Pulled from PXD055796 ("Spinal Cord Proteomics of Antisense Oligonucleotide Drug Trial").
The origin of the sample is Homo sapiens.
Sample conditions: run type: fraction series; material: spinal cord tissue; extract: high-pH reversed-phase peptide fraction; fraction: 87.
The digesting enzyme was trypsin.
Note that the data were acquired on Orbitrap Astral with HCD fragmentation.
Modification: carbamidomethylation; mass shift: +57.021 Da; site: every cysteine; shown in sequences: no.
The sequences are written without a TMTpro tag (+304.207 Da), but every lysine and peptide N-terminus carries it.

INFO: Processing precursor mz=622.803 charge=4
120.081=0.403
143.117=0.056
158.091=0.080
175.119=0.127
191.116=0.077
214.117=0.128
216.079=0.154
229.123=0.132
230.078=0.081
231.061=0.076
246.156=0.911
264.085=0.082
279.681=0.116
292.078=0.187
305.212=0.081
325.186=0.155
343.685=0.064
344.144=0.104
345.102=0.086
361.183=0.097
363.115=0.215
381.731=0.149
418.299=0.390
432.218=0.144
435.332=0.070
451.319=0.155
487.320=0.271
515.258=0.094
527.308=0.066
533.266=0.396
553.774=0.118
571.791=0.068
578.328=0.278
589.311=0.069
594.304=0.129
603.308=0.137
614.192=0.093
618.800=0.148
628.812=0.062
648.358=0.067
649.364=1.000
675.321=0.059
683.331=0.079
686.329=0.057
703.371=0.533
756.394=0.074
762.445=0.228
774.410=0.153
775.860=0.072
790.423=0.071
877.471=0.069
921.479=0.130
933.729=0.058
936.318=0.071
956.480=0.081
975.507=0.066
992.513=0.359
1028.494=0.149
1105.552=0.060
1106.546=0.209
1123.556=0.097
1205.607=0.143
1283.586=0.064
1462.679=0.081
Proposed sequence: ICALDDNVCMAFAGLTADAR (99%)
PTMs: only the fixed ones; Theoretical neutral mass: 2487.1881 Da; Share of listed intensity explained: 70%; Backbone bonds with an ion: 17 of 19; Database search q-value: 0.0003; Residues whose order the peaks leave open: M10-A11, G14-L15
Matched peaks:
120.081=0.403 <F immonium>
143.117=0.056 <unknown>
158.091=0.080 <y1-NH3>
175.119=0.127 <y1>
191.116=0.077 <unknown>
214.117=0.128 <internal-NV>
216.079=0.154 <unknown>
229.123=0.132 <unknown>
230.078=0.081 <internal-DN>
231.061=0.076 <internal-DD>
246.156=0.911 <y2>
264.085=0.082 <internal-CM-CO>
279.681=0.116 <unknown>
292.078=0.187 <internal-CM>
305.212=0.081 <intact tag>
325.186=0.155 <unknown>
343.685=0.064 <unknown>
344.144=0.104 <internal-LDD>
345.102=0.086 <internal-DDN>
361.183=0.097 <y3>
363.115=0.215 <internal-CMA>
381.731=0.149 <unknown>
418.299=0.390 <b1>
432.218=0.144 <y4>
435.332=0.070 <unknown>
451.319=0.155 <unknown>
487.320=0.271 <unknown>
515.258=0.094 <y5-H2O>
527.308=0.066 <unknown>
533.266=0.396 <y5>
553.774=0.118 <y11-NH3(2+)>
571.791=0.068 <unknown>
578.328=0.278 <b2>
589.311=0.069 <unknown>
594.304=0.129 <unknown>
603.308=0.137 <unknown>
614.192=0.093 <unknown>
618.800=0.148 <unknown>
628.812=0.062 <unknown>
648.358=0.067 <unknown>
649.364=1.000 <b3>
675.321=0.059 <unknown>
683.331=0.079 <unknown>
686.329=0.057 <unknown>
703.371=0.533 <y7>
756.394=0.074 <y8-H2O>
762.445=0.228 <b4>
774.410=0.153 <y8>
775.860=0.072 <unknown>
790.423=0.071 <unknown>
877.471=0.069 <b5>
921.479=0.130 <y9>
933.729=0.058 <unknown>
936.318=0.071 <unknown>
956.480=0.081 <unknown>
975.507=0.066 <unknown>
992.513=0.359 <b6>
1028.494=0.149 <unknown>
1105.552=0.060 <y11-H2O>
1106.546=0.209 <b7>
1123.556=0.097 <y11>
1205.607=0.143 <b8>
1283.586=0.064 <y12>
1462.679=0.081 <unknown>